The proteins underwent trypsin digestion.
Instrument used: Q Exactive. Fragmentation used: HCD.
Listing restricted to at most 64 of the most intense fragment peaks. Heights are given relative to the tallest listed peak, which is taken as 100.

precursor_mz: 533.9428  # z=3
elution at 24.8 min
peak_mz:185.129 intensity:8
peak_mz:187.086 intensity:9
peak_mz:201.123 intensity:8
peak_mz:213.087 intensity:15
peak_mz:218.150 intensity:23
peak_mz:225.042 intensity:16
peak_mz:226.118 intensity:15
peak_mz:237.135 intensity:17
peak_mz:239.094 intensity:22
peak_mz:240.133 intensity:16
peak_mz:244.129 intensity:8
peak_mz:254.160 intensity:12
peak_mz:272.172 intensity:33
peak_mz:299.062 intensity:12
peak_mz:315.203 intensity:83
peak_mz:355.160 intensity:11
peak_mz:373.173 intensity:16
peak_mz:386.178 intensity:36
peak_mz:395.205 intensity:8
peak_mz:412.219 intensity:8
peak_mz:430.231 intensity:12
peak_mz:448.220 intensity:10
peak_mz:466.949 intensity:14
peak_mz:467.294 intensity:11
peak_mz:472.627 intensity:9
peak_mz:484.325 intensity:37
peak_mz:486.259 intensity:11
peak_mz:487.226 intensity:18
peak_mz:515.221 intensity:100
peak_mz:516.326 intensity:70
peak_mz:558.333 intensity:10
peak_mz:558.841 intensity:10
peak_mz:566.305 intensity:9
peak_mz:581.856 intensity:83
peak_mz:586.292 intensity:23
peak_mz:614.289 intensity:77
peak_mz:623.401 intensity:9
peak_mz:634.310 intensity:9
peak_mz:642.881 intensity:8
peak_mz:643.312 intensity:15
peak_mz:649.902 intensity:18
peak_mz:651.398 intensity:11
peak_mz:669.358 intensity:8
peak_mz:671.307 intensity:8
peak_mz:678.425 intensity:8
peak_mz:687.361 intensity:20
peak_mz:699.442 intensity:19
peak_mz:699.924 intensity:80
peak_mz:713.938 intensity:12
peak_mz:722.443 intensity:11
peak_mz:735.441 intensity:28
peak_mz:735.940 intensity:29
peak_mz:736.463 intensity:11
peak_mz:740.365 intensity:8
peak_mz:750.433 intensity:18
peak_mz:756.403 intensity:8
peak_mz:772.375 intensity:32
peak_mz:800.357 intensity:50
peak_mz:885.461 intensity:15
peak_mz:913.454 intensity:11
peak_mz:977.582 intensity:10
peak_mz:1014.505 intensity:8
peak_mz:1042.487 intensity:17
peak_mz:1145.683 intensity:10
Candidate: (+57.02)-RGDEVWIEKDPAK (prob. 35%); alternatively RGD(+57.02)EVWIEKDPAK (prob. 30%); alternatively something unlisted (prob. 35%)
The peaks do not settle the modification site.
Measured neutral mass: 1598.807 Da
Peaks accounted for (first sequence):
m/z 218.150: y(2)
m/z 315.203: y(3)
m/z 430.231: y(4)
m/z 687.361: y(6)
m/z 386.178: b(3)
m/z 515.221: b(4)
m/z 614.289: b(5)
m/z 913.454: b(7)
m/z 1042.487: b(8)
m/z 643.312: b(10)++
m/z 201.123: y(2)-NH3
m/z 412.219: y(4)-H2O
m/z 669.358: y(6)-H2O
m/z 448.220: b(7)-H2O++
m/z 634.310: b(10)-H2O++
m/z 487.226: a(4)
m/z 586.292: a(5)
m/z 885.461: a(7)
m/z 1014.505: a(8)
m/z 355.160: int. EKD-H2O
m/z 373.173: int. EKD
m/z 486.259: int. IEKD